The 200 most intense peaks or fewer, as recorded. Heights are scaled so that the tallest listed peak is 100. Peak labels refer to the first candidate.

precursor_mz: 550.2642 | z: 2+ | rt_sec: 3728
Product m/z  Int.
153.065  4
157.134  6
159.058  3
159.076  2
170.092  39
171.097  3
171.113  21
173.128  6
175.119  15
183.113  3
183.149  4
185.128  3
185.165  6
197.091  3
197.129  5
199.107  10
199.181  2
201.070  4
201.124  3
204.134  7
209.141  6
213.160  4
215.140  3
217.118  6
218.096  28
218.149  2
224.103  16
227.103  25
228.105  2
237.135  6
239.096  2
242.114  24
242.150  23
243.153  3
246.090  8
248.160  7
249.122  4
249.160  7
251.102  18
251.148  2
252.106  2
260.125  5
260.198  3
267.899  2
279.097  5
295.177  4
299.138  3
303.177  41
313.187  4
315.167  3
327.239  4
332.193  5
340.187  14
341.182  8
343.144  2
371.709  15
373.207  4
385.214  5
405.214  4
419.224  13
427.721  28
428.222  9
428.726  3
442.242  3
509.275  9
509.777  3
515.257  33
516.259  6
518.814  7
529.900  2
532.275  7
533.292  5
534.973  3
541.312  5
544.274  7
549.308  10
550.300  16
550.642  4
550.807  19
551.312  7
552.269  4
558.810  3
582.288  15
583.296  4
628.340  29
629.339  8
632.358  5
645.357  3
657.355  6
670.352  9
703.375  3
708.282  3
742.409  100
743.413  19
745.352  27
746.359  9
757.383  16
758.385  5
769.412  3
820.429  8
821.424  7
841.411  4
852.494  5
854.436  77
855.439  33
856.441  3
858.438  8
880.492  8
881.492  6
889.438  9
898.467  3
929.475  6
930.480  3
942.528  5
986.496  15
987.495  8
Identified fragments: y1 at 175.119 | a2 at 218.096 | b2 at 246.090 | y2 at 303.177 | int(PEL) at 340.187 | b3 at 343.144 | y7^2+ at 427.721 | y7^2+ iso1 at 428.222 | y7^2+ iso2 at 428.726 | y4 at 515.257 | y4 iso1 at 516.259 | int(PELPD) at 552.269 | y5 at 628.340 | y5 iso1 at 629.339 | y6 at 757.383 | y6 iso1 at 758.385 | y7 at 854.436 | y7 iso1 at 855.439 | y7 iso2 at 856.441
First choice: NMPELPDQR
ID confidence: 0.99
PTMs: none; Formula: C45H74N14O16S; Error: +1.0 ppm; Intensity explained: 31%; Protein match: Aspartyl/glutamyl-tRNA(Asn/Gln) amidotransferase subunit B (gatB, O66766); Location: 294-302; Protein's organism: Aquifex aeolicus
Probably mixed in: GTTVPIEVER, charge 2, m/z 550.80; its peaks: b2 at 159.076 | b3 at 260.125 | y4 at 532.275 | y5 at 645.357 | y6 at 742.409 | y8 at 942.528

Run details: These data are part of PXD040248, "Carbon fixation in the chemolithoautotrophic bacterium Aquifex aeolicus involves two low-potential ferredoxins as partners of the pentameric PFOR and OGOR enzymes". Species of origin: Aquifex aeolicus. Proteins were digested with trypsin. How were the spectra acquired? On Q Exactive, using HCD.